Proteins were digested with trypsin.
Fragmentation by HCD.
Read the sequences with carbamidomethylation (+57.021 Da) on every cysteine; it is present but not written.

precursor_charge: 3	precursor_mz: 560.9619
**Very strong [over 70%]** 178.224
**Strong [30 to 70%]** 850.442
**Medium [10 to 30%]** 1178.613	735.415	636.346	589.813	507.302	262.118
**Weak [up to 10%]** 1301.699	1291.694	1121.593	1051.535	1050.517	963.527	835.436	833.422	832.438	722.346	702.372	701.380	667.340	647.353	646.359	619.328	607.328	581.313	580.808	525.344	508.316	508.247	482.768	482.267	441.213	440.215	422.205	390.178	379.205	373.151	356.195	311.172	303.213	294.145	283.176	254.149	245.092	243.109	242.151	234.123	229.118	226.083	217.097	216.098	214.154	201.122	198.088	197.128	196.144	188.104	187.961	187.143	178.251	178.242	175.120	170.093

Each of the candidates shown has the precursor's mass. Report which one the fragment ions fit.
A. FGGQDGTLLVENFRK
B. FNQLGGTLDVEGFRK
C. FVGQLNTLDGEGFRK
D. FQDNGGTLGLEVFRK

Answer: B

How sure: 99%
Peaks accounted for:
y2	303.213
y4	507.302
y5	636.346
y6	735.415
y7	850.442
y8	963.527
y8++	482.267
y10	1121.593
y11	1178.613
y11++	589.813
y12	1291.694
y12++	646.359
b2	262.118
b3	390.178
y7-H2O	832.438
y7-NH3	833.422
y11-H2O++	580.808
y13-H2O++	701.380
b2-NH3	245.092
b3-NH3	373.151
a2	234.123
GGT-H2O internal	198.088
LD-CO internal	201.122
QL-CO internal	214.154
GGT internal	216.098
LD internal	229.118
QL internal	242.151
NQ internal	243.109
NQL internal	356.195
y11-H2O++ 13C	581.313